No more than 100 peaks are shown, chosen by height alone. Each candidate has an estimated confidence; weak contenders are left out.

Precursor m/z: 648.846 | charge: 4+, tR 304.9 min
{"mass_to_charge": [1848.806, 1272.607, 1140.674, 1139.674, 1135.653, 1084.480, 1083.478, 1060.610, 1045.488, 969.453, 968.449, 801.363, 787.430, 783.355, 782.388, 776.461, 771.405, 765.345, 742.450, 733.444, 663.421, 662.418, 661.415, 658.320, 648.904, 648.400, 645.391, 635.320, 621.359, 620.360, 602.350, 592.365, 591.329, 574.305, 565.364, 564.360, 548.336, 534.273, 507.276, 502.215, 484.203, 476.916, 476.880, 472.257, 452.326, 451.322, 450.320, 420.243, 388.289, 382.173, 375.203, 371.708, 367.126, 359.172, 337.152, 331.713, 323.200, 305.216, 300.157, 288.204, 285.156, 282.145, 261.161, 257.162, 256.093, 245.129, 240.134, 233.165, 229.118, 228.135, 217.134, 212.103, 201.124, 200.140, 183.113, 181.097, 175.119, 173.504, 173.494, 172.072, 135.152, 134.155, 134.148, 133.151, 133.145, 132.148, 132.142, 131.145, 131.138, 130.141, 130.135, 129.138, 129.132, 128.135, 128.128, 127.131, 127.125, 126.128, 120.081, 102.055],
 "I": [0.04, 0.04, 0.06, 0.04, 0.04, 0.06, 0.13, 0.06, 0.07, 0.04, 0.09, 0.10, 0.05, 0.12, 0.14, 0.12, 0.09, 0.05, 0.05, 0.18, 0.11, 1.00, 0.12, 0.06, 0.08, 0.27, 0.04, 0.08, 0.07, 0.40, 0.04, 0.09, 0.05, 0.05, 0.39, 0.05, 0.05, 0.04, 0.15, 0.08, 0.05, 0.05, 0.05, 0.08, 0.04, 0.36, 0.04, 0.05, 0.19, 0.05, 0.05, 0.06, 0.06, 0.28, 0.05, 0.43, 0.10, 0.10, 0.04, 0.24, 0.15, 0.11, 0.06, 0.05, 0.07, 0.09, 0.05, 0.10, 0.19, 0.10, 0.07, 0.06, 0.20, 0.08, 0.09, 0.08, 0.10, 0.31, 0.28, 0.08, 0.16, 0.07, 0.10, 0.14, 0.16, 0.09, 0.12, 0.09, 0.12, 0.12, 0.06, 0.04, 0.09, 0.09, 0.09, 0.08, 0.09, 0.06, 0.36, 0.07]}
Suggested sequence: VEGSEPTTPFNLFIGNLNPNK(tmtpro), 0.99
Modified residues: a TMTpro tag on K21
Elemental formula: C111[13C]7H183N27[15N]2O36
Calculated monoisotopic mass: 2591.3556 Da
Intensity explained: 57%
Bond coverage: 10 of 20
Organism: Mus musculus
Order not shown by the fragments: V1-E2, G3-E5, P6-T8, P9-F10, N11-L12, F13-I14, G15-L17
Fragment assignments: 662.42 y3, 331.71 y3^2+, 565.36 y2, 451.32 y1, 120.08 imm(F), 359.17 internal-PFN, 201.12 a2, 229.12 b2, 133.15 reporter, 135.15 reporter, 285.16 internal-IGN, 133.15 reporter, 131.14 reporter, 130.14 reporter, 132.14 reporter, 783.36 b8-H2O, 776.46 y4, 663.42 y3 iso1, 282.15 internal-PTT-H2O, 305.22 tag ion, 323.20 y3-NH3^2+, 801.36 b8, 134.15 reporter, 127.13 reporter, 128.13 reporter, 128.14 reporter, 131.15 reporter, 132.15 reporter, 129.13 reporter, 127.13 reporter, 502.22 b5, 472.26 internal-PFNL, 102.06 imm(E), 134.16 reporter, 1045.49 b10, 658.32 internal-PTTPFN, 130.14 reporter, 1060.61 y7, 126.13 reporter, 484.20 b5-H2O, 548.34 y2-NH3, 375.20 internal-FNL, 1272.61 b12, 452.33 y1 iso1, 300.16 internal-PTT, 645.39 y3-NH3, 129.14 reporter

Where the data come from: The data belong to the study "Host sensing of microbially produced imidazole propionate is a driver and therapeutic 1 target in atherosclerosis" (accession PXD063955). This one is from Mus musculus. Digestion enzyme: trypsin. Recorded with HCD fragmentation (instrument: Orbitrap Fusion).